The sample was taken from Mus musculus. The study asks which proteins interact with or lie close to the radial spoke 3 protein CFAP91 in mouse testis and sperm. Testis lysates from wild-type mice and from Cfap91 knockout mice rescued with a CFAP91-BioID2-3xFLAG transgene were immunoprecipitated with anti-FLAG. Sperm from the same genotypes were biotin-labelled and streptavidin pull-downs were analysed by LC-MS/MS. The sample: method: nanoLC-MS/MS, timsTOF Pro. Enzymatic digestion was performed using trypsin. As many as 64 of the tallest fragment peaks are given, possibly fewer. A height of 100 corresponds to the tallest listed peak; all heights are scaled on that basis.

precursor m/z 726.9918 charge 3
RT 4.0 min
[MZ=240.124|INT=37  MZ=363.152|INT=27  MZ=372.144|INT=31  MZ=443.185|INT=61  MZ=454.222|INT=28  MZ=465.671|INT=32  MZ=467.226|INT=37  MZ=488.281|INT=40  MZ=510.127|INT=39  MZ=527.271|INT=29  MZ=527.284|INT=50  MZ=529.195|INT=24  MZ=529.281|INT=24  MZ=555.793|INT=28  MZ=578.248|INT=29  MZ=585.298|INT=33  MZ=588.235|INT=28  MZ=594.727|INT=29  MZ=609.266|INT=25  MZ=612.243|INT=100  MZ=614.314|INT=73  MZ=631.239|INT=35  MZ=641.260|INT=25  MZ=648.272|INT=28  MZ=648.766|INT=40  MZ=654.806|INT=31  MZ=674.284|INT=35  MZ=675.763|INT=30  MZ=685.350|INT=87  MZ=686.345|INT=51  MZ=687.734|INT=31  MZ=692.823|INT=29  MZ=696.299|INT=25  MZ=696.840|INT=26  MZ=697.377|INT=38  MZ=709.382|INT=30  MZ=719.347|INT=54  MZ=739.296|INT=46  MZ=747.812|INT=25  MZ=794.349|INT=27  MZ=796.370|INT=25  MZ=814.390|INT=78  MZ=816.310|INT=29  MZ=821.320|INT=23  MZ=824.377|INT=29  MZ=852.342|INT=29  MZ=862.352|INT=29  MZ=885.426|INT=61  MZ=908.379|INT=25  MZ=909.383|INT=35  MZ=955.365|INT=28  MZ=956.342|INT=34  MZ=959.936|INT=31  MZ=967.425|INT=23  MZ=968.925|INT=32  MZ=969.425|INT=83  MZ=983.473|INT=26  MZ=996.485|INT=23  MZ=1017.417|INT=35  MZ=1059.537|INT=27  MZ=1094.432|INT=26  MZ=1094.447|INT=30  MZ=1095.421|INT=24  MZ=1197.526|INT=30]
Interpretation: NQEAGHEAAGEEAAEASGPPEK
Certainty: 0.90
Formula: C88H135N27O38
Monoisotopic mass: 2177.9461 Da
Explained intensity: 34%
Cleavages seen: 10 of 21
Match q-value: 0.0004
From protein: Cell growth-regulating nucleolar protein (Lyar, Q08288)
Position in protein: 223-244
Interpreted peaks: 443.185: b4 | 527.284: y5 | 612.243: b12++ | 614.314: y6 | 674.284: b14-H2O++ | 685.350: y7 | 739.296: b15-NH3++ | 747.812: b15++ | 796.370: y8-H2O | 814.390: y8 | 885.426: y9 | 908.379: b9 | 959.936: y20-H2O++ | 968.925: y20++ | 1094.447: b11 | 1197.526: y12-NH3